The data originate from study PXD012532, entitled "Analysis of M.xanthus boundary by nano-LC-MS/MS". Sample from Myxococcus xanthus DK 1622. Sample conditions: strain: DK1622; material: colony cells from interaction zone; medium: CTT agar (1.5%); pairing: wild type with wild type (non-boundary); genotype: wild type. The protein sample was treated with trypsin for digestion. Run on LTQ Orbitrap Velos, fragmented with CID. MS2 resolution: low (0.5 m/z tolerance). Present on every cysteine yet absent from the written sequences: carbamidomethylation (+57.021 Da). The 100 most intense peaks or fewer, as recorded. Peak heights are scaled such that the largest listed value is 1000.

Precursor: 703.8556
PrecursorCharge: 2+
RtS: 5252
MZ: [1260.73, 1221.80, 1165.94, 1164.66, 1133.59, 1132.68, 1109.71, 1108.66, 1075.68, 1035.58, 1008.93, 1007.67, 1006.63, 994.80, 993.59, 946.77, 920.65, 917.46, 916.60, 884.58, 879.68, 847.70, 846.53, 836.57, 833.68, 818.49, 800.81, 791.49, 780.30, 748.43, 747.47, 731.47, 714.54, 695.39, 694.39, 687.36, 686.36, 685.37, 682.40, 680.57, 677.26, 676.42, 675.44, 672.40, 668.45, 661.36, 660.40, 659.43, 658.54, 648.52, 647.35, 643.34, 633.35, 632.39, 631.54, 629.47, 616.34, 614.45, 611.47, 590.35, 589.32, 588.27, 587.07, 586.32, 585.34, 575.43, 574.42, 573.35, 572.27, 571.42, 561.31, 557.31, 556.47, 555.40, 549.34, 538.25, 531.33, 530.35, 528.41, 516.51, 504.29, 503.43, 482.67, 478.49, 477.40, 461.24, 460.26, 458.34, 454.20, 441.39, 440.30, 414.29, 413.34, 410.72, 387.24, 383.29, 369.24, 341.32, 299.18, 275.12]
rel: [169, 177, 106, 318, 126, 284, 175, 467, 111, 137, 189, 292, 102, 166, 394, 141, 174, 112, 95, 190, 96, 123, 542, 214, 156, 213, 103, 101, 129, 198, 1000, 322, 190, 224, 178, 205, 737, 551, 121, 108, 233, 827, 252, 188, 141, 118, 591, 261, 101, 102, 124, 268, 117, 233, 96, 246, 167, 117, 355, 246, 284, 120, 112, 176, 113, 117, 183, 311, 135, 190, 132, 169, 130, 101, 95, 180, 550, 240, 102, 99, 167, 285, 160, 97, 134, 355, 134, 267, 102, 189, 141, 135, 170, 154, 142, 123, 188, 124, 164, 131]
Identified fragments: 275.12 (y3 +GAK) | 461.24 (y4 +W) | 589.32 (y5 +Q) | 676.42 (y6 +S) | 747.47 (y7 +A) | 846.53 (y8 +V) | 993.59 (y9 +F) | 1108.66 (y10 +D) | 1221.80 (y11 +L) | 611.47 (y11^2+) | 299.18 (b3 +NAL) | 414.29 (b4 +D) | 561.31 (b5 +F) | 660.40 (b6 +V) | 731.47 (b7 +A) | 818.49 (b8 +S) | 1132.68 (b10 +QW) | 1260.73 (b12 +GA) | 571.42 (y5-H2O) | 659.43 (y6-NH3) | 643.34 (b6-NH3) | 661.36 (b6 M+1) | 677.26 (y6 M+1) | 748.43 (y7 M+1) | 847.70 (y8 M+1) | 1109.71 (y10 M+1) | 1133.59 (b10 M+1)
Interpretation: NALDFVASQWGAK
Reliability: near certain, 99%
PTMs: none
Theoretical neutral mass: 1405.6990 Da
Precursor mass error: -1.7 ppm
From protein: Isopenicillin N epimerase (cefD, Q1D0C8)
Residues the ladder does not order: N1-A2, G11-A12